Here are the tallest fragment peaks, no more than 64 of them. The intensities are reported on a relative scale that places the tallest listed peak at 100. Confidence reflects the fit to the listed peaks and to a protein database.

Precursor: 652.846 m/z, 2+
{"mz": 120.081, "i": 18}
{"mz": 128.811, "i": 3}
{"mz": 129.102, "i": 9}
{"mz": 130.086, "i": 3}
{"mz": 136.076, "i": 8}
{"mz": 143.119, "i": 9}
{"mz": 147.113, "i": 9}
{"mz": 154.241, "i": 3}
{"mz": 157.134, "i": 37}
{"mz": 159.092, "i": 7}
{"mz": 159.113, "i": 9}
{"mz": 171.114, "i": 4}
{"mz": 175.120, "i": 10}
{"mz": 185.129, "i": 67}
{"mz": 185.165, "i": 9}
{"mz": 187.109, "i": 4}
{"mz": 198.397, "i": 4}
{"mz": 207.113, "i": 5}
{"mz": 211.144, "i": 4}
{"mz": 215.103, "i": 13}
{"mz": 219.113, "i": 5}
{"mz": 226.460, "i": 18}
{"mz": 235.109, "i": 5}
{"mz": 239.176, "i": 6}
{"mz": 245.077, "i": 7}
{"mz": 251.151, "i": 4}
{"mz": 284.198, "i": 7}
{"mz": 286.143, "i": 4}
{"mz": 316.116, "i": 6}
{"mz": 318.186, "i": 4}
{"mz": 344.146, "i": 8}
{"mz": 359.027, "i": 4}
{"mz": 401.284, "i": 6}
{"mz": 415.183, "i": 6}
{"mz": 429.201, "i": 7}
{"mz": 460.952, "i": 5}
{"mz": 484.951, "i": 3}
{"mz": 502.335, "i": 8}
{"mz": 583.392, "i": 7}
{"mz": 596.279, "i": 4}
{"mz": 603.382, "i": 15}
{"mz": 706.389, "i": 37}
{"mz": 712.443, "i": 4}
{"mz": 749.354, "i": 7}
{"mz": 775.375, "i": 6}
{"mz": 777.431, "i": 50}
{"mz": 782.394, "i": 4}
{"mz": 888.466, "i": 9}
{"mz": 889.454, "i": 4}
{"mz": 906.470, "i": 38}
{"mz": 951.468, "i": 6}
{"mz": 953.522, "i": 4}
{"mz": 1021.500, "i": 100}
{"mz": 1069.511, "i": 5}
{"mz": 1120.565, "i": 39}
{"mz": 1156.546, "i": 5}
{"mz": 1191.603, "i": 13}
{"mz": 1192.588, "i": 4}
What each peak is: 175.120 is y(1), 401.284 is y(3), 502.335 is y(4), 603.382 is y(5), 706.389 is y(6), 777.431 is y(7), 906.470 is y(8), 1021.500 is y(9), 1120.565 is y(10), 1191.603 is y(11), 185.129 is b(2), 284.198 is b(3), 888.466 is y(8)-H2O, 889.454 is y(8)-NH3, 157.134 is a(2), 143.119 is int AV-CO, 171.114 is int AV, 187.109 is int VD-CO, 215.103 is int VD, 245.077 is int DE, 316.116 is int DEA, 344.146 is int VDE, 415.183 is int AVDE
First choice: LAVDEACTTLIR
Reliability: 0.99
Molecular formula: C55H97N15O19S; Backbone bonds with an ion: 10 of 11; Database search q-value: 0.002; Measured neutral mass: 1303.677 Da; Order taken from the database: none

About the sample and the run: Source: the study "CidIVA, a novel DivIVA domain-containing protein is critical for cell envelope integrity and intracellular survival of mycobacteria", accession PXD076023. Digestion enzyme: trypsin. Data were collected with HCD fragmentation on orbitrap.